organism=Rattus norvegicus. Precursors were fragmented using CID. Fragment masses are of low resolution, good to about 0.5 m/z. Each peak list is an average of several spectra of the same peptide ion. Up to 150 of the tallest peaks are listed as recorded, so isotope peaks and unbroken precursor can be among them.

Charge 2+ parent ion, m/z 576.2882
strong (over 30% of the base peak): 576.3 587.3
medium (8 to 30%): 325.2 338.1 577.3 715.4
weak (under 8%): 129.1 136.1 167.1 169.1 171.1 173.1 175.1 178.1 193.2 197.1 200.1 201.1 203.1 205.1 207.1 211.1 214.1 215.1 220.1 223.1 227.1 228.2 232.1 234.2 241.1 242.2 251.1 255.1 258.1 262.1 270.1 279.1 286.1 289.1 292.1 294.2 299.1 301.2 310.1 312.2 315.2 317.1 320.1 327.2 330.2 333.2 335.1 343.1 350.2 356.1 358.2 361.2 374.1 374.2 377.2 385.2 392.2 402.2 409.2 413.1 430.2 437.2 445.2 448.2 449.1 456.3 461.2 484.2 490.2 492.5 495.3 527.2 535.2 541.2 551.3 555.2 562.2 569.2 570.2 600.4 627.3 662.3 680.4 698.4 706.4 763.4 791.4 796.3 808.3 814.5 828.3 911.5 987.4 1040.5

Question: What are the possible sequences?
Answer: Q[-17.0265]EPVKPEEGR
Assignment confidence: 0.99

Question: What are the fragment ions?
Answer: 232.1 is y2, 361.2 is y3, 490.2 is y4, 587.3 is y5, 715.4 is y6, 358.2 is y6++, 814.5 is y7, 911.5 is y8, 456.3 is y8++, 1040.5 is y9, 338.1 is b3, 437.2 is b4, 409.2 is a4

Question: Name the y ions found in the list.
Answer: y2, y3, y4, y5, y6, y7, y8 and y9.